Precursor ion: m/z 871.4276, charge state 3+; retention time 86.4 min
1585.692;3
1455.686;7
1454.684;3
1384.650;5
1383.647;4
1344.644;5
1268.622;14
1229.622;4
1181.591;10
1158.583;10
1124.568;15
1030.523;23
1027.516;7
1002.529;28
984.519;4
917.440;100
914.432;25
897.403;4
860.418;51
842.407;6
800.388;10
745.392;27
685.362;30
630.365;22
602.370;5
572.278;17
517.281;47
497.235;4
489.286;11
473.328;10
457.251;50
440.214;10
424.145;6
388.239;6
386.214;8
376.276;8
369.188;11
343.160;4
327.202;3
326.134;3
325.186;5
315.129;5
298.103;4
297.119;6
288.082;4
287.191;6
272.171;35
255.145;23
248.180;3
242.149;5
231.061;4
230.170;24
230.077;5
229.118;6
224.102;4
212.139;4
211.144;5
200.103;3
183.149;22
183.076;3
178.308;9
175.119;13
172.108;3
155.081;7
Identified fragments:
m/z 917.440: b7
m/z 860.418: b6
m/z 457.251: y4
m/z 517.281: b3
m/z 272.171: y2
m/z 685.362: y6
m/z 1002.529: a8
m/z 745.392: b5
m/z 914.432: y8
m/z 230.170: cleaved tag
m/z 1030.523: b8
m/z 255.145: y2-NH3
m/z 183.149: internal PI-CO
m/z 630.365: b4
m/z 572.278: y5
m/z 1124.568: y10
m/z 1268.622: y12
m/z 175.119: y1
m/z 489.286: a3
m/z 369.188: y3-NH3
m/z 1181.591: y11
m/z 440.214: internal PIND
m/z 1158.583: b9
m/z 800.388: y7
m/z 386.214: y3
m/z 1027.516: y9
m/z 155.081: internal GP
m/z 388.239: b2
m/z 287.191: b1
m/z 842.407: b6-H2O
m/z 229.118: internal LD
m/z 230.077: internal ND
m/z 1344.644: b11
m/z 1384.650: y13+i
m/z 325.186: internal PIN
m/z 211.144: internal PI
m/z 315.129: internal QAD
m/z 602.370: a4
m/z 242.149: internal IQ
m/z 231.061: internal DD
m/z 897.403: y8-NH3
m/z 343.160: internal IND
m/z 1229.622: b10
m/z 1383.647: y13
m/z 288.082: internal DDG
m/z 172.108: internal QA-CO
m/z 200.103: internal QA
m/z 1454.684: y14
Putative peptide: [TMT6plex]-GTELDDGIQADSGPINDIDANPR [high, 99%]
Molecular formula: C105[13C]4H175N30[15N]O43
Precursor error: +1.7 ppm
From protein: Caspase-7 (Casp7, P97864)
Observed mass: 2611.261 Da
Order taken from the database: none

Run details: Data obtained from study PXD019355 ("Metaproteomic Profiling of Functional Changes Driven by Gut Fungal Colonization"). Taxon: Mus musculus. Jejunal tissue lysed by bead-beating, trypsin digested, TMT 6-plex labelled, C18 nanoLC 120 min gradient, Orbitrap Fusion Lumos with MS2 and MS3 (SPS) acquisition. Experimental condition: material: jejunal tissue. The digesting enzyme was trypsin. Instrument: Orbitrap Fusion Lumos; fragmentation: HCD.